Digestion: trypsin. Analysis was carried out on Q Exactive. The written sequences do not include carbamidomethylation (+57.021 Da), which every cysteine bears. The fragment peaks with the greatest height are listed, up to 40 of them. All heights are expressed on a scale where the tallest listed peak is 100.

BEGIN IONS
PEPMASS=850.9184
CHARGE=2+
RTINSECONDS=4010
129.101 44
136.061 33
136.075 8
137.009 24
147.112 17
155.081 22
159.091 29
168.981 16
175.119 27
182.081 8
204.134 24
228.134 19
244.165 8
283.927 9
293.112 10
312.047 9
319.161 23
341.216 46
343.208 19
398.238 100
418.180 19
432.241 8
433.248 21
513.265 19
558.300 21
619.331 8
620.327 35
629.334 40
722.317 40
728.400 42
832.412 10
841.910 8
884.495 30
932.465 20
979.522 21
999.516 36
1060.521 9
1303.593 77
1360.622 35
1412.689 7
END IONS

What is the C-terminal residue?
The residue is lysine (K).

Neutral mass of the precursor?
1699.822 Da; that is (m/z − 1.00728) times 2.

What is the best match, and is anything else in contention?
[-17.0265]-QQGPGRDPLQQDGPPK [0.99]

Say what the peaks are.
147.112 y1 +K
244.165 y2 +P
341.216 y3 +P
398.238 y4 +G
513.265 y5 +D
979.522 y9
722.317 b7
932.465 b9 +PL
1060.521 b10 +Q
1303.593 b12 +QD
1360.622 b13 +G
129.101 y1-18
841.910 p-18^2

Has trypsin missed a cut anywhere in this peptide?
Yes, 1; the enzyme did not cut after R6.

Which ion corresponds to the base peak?
m/z 398.238 is assigned as y4, that is, the last 4 residues (GPPK), charge 1+.

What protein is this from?
Protein piccolo (PCLO, F7HKA9, Macaca mulatta), residues 222 to 237; the same sequence is also encoded elsewhere (other genes: 1).

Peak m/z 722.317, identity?
The ion b7 accounts for m/z 722.317: the first 7 residues (QQGPGRD), charge 1+.